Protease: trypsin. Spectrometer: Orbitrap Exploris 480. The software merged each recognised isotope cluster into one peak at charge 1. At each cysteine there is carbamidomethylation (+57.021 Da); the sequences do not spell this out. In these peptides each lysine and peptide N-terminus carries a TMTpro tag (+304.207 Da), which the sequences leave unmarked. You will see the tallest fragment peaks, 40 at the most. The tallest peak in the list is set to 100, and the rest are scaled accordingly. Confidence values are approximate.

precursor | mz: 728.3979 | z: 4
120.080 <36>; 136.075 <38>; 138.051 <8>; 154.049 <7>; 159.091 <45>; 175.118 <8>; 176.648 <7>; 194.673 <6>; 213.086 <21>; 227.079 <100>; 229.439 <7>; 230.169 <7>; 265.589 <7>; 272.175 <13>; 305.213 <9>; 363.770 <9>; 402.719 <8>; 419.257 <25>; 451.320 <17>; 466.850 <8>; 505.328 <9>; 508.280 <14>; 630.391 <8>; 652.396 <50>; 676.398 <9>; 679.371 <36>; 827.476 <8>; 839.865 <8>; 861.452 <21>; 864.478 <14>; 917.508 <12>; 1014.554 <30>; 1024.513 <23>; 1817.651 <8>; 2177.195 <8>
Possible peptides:
* SLFPDVDKAADEPTADLLTQR, 90%
PTMs: only the fixed ones
Chemical formula: C116[13C]14H210N28[15N]4O42
Calculated monoisotopic mass: 2909.5631 Da
Mass error: -0.2 ppm
Cleavages seen: 7 of 20
Neutral mass: 2909.562 Da
Stretches of unproven order: S1-L2, P4-D5, V6-E12, T14-D16, L17-Q20
Matched peaks:
  175.12 y1
  630.39 y5
  917.51 y8
  1014.55 y9
  505.33 b2
  652.40 b3
  864.48 b5
  120.08 imm(F)
  305.21 tag ion